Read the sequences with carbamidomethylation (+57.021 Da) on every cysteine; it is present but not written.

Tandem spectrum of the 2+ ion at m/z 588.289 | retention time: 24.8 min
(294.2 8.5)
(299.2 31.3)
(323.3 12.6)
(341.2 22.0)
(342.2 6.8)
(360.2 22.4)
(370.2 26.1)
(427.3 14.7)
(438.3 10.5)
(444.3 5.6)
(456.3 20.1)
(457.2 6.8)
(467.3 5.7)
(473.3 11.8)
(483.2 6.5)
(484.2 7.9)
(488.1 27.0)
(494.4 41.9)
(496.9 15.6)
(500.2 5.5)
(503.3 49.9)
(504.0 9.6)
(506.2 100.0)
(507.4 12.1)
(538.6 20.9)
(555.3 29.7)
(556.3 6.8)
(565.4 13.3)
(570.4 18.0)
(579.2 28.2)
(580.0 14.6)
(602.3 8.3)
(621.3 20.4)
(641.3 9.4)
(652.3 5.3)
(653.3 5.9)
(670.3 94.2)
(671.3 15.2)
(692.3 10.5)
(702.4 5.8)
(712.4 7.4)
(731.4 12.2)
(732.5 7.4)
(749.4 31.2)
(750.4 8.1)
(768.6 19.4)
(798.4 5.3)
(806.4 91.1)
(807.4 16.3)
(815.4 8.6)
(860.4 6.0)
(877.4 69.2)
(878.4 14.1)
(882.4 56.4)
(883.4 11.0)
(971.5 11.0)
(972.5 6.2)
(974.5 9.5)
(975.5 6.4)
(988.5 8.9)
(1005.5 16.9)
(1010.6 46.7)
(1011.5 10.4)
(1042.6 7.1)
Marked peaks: y2 +KF = 294.2, y4 +PD = 506.2, y5 +D = 621.3, y6 +A = 692.3, y7 +G = 749.4, y8 +G = 806.4, y9 +A = 877.4, y10 +Q = 1005.5, y10^2 = 503.3, b3 +VAQ = 299.2, b4 +A = 370.2, b5 +G = 427.3, b6 +G = 484.2, b7 +A = 555.3, b8 +D = 670.3, b10 +PD = 882.4, b11 +K = 1010.6, y7-18 = 731.4, y9-17 = 860.4, y10-17 = 988.5, y10-18^2 = 494.4, b6-17 = 467.3, b8-18 = 652.3, b8-17 = 653.3, a6 = 456.3, parent-18^2 = 579.2, y4 isotope = 507.4, b7 isotope = 556.3, b8 isotope = 671.3, y7-18 isotope = 732.5, y7 isotope = 750.4, y8 isotope = 807.4, y9 isotope = 878.4, b10 isotope = 883.4, b11 isotope = 1011.5
Rank 1: VAQAGGADPDKF (prob. 99%)
Calculated monoisotopic mass: 1174.5619 Da
Explained intensity: 74%
Protein match: Collagen alpha-1(XVIII) chain (COL18A1, P39060)
Taxon: Homo sapiens
Order taken from the database: V1-A2, P9-D10

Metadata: The sample material stems from Homo sapiens. The study asks whether a non-polymerizing form of uromodulin that keeps the external hydrophobic patch (THP+EHP) exists in urine and serum. Uromodulin was immunoprecipitated from human urine (after removing polymerizing THP) or from serum and digested with trypsin or chymotrypsin to map its C terminus by LC-MS/MS with different fragmentation modes. The sample: method: Orbitrap Fusion Lumos, chymotrypsin digest, CID. Digestion was done with chymotrypsin. Peptides were fragmented with CID. Fragment tolerance: 0.5 m/z.